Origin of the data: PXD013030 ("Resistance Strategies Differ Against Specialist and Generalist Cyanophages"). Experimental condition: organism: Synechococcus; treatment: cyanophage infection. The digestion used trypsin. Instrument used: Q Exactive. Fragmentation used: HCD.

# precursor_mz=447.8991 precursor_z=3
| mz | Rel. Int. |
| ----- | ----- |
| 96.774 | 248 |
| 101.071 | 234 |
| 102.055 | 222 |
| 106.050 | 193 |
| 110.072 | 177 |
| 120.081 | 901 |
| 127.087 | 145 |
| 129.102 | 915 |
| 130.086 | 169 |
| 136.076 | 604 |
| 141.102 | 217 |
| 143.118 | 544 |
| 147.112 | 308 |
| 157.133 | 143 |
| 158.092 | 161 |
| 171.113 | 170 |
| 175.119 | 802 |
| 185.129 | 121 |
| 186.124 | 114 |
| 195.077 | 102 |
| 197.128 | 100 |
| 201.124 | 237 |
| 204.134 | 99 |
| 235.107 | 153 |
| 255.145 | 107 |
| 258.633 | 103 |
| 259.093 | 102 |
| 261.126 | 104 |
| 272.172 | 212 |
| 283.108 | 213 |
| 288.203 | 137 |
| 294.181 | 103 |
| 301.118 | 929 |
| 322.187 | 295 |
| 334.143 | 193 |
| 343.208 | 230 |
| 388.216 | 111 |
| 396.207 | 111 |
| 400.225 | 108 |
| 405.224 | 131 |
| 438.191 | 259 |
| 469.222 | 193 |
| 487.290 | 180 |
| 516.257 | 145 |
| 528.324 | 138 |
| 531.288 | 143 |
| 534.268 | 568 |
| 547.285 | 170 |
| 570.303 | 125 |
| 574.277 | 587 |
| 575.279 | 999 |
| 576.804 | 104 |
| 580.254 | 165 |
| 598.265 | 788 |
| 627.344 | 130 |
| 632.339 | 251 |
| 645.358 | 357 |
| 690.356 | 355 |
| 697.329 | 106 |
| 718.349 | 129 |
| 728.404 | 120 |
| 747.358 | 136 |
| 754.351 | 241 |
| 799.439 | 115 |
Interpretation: [+57.0215]-KTTVTGVEM[+15.9949]FR
Estimated confidence: 0.55
Also possible: K[+57.0215]TTVTGVEM[+15.9949]FR, 0.20
Positional isomers that this scan does not fully resolve.
Neutral mass: 1340.675 Da
Identified fragments (best match):
mz,ion
102.055,E immonium
120.081,F immonium
158.092,y1-NH3
175.119,y1
186.124,b1
322.187,y2
388.216,b3
405.224,y3-CH4SO
469.222,y3
487.290,b4
534.268,y4-CH4SO
575.279,b10-H2O^2
580.254,y4-H2O
598.265,y4
627.344,b6-H2O
645.358,b6
690.356,y6-CH4SO
697.329,y5
754.351,y6